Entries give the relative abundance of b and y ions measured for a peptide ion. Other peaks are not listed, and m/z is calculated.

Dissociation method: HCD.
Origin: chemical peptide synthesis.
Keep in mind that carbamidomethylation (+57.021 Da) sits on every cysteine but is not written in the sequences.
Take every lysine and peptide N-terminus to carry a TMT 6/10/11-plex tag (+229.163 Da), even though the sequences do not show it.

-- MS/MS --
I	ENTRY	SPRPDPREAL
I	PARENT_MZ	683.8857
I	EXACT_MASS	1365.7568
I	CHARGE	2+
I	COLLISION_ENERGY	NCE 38
|MZ|Abund|Annotation|
|---:|---:|---:|
|317.202|3|b1|
|391.722|5|b5²⁺|
|518.298|1|b7²⁺|
|570.356|2|b3|
|585.336|100|y5|
|782.436|74|b5|

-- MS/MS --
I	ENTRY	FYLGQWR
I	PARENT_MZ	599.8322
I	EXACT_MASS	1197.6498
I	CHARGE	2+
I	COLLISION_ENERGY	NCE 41
|MZ|Abund|Annotation|
|---:|---:|---:|
|175.119|94|y1|
|330.185|1|y5²⁺|
|361.198|17|y2|
|377.239|83|b1|
|489.257|5|y3|
|540.302|100|b2|
|546.278|20|y4|
|653.386|51|b3|
|659.362|21|y5|
|710.407|55|b4|
|822.426|34|y6|
|838.466|33|b5|

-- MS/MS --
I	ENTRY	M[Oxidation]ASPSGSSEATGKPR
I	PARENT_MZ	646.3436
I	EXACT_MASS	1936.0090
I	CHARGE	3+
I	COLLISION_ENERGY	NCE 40
|MZ|Abund|Annotation|
|---:|---:|---:|
|175.119|23|y1|
|272.172|26|y2|
|315.218|3|y3²⁺|
|343.729|7|y4²⁺|
|377.206|15|b1|
|394.253|10|y5²⁺|
|429.772|44|y6²⁺|
|448.243|8|b2|
|494.293|5|y7²⁺|
|535.275|20|b3|
|537.809|14|y8²⁺|
|581.325|6|y9²⁺|
|609.836|10|y10²⁺|
|653.352|10|y11²⁺|
|686.451|21|y4|
|701.878|100|y12²⁺|
|745.394|36|y13²⁺|
|776.381|8|b6|
|780.913|42|y14²⁺|
|787.499|25|y5|
|987.578|10|y7|
|1074.610|17|y8|
|1161.642|11|y9|
|1218.664|11|y10|
|1305.696|10|y11|
|1402.749|33|y12|
|1489.781|5|y13|

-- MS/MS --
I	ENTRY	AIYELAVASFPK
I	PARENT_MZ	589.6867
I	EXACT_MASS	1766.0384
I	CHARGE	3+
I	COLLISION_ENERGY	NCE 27
|MZ|Abund|Annotation|
|---:|---:|---:|
|237.168|11|y2²⁺|
|310.702|4|y3²⁺|
|376.276|4|y1|
|473.328|100|y2|
|620.397|10|y3|
|706.397|10|b4|
|707.429|19|y4|
|778.466|11|y5|
|819.481|10|b5|
|877.534|2|y6|
|890.518|32|b6|
|989.587|5|b7|
|1060.624|1|b8|
|1147.656|1|b9|